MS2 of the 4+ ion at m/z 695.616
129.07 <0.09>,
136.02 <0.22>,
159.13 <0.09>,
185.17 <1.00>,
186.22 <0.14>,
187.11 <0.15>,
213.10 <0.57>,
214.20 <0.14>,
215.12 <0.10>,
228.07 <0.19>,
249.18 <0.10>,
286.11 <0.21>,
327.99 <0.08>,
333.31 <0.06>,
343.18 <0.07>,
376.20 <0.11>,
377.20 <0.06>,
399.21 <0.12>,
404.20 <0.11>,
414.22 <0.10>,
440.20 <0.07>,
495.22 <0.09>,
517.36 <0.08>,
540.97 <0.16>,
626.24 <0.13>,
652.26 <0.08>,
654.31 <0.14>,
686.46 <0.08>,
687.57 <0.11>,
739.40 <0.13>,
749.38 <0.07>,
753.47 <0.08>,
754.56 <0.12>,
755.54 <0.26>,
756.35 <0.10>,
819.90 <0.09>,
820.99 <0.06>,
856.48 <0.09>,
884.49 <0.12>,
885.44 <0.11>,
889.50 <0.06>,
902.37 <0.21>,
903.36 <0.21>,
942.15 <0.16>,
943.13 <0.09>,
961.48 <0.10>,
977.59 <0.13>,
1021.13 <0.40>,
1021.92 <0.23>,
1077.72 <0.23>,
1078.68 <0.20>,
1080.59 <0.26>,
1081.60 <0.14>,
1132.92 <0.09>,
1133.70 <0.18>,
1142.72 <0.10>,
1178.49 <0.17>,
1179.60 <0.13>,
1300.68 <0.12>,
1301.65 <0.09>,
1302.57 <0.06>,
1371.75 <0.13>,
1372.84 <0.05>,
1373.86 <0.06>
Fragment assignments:
y3	333.31
y4	404.20
y5	517.36
y6	654.31
y6(2+)	327.99
y7	753.47
y8	884.49
y10	1080.59
y10(2+)	540.97
y12	1300.68
y13	1371.75
y13(2+)	686.46
y17(2+)	942.15
y18(2+)	977.59
y18(3+)	652.26
y19(2+)	1021.13
y20(2+)	1077.72
y24(3+)	856.48
y25(3+)	889.50
b2	213.10
b4	399.21
b6	626.24
b7	739.40
y1-H2O	129.07
y2-H2O	228.07
a2	185.17
immonium Y	136.02
immonium W	159.13
y10+i	1081.60
y12+i	1301.65
y13+i	1372.84
Proposed sequence: IVADVQISAGWMHAGYPVMVHLASVK
P(correct): 99%
Also possible: none in contention
Chemical formula: C127H199N33O33S2
Explained intensity: 57%
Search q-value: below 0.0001
From protein: TRPM8 channel-associated factor homolog (LOC108711268, A0A1L8GZZ1)
Organism: Xenopus laevis
Order taken from the database: A3-D4, V5-Q6, G10-H13, G15-Y16, P17-V18, S24-K26

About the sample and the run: The sample material stems from Xenopus laevis. The sample: material: egg extract; extract: biotinylated H3.3 N-terminal tail peptide pull-down, streptavidin beads. Proteolysis was carried out with trypsin. MS instrument: Orbitrap Fusion | fragmentation: HCD. Expect fragment mass errors of up to 0.5 m/z.